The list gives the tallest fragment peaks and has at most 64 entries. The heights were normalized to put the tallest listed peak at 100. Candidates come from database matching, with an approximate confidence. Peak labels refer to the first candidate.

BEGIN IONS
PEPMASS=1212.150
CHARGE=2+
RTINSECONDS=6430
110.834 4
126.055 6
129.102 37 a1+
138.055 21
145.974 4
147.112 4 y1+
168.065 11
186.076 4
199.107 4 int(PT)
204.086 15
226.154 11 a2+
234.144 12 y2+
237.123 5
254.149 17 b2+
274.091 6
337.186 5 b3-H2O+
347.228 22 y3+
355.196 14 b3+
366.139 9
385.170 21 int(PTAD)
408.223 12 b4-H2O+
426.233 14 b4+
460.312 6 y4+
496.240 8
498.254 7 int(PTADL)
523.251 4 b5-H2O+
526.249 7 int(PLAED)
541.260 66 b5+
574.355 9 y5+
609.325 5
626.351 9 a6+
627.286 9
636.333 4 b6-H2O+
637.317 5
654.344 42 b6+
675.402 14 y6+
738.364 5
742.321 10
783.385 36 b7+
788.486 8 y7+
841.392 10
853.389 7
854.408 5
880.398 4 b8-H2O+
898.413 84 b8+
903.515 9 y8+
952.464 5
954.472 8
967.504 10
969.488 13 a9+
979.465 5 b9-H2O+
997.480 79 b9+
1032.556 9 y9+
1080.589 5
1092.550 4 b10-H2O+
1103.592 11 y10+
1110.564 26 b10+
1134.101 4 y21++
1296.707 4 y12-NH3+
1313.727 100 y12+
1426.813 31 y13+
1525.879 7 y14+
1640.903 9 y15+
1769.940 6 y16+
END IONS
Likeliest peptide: (cam)-VPTADLEDVLPLAEDITNILSK - probable, 90%
Calculated monoisotopic mass: 2422.2843 Da; Cleavages seen: 20 of 21; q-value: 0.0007; Species: Homo sapiens; Neutral mass: 2422.285 Da

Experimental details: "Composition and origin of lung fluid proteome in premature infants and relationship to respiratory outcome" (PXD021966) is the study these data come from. Derived from Homo sapiens. Global proteomics of tracheal aspirate and plasma from intubated extremely premature infants with lung injury, to find the composition and origin of lung fluid proteins and candidate biomarkers of later respiratory outcome. This deposit contains tracheal aspirate and plasma runs from different infants. Conditions of this sample: material: blood plasma; clinical group: intubated premature infant with lung injury. Proteolysis was carried out with trypsin. Acquired on Q Exactive with HCD.